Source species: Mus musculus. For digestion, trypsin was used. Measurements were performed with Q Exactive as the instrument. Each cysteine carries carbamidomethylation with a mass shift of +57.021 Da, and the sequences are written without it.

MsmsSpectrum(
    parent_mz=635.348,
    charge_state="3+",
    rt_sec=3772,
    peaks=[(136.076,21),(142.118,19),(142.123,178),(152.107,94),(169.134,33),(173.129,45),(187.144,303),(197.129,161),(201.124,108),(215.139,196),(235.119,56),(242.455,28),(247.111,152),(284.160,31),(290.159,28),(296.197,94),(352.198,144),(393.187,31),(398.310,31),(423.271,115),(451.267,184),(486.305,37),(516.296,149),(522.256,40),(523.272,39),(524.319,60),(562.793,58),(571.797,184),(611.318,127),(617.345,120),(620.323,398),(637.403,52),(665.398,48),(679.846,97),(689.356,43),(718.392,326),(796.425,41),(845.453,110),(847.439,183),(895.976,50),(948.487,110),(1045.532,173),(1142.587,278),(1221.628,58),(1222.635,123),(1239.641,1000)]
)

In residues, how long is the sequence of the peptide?
Residues: 17.

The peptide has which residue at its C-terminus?
It is methionine (M).

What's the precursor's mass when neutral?
Subtract 1.00728 from the m/z and multiply the result by 3: 1903.022 Da.

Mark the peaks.
247.111: y2+
516.296: y4+
617.345: y5+
718.392: y6+
847.439: y7+
948.487: y8+
1045.532: y9+
523.272: y9++
1142.587: y10+
571.797: y10++
1239.641: y11+
620.323: y11++
845.453: y15++
895.976: y16++
215.139: b2+
665.398: b6+
562.793: y10-H2O++
1221.628: y11-H2O+
611.318: y11-H2O++
679.846: y12-H2O++
197.129: b2-H2O+
296.197: b3-H2O+
187.144: a2+
637.403: a6+
173.129: int. TV-CO
201.124: int. TV
235.119: int. HP
352.198: int. TLH
451.267: int. VTLH
522.256: int. PPPTE

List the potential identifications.
LTVTLHPPPTETTLRPM
Estimated confidence: 99%

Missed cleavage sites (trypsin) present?
None.

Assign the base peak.
Assignment for m/z 1239.641: y11+, i.e. the last 11 residues (PPPTETTLRPM), charge 1+.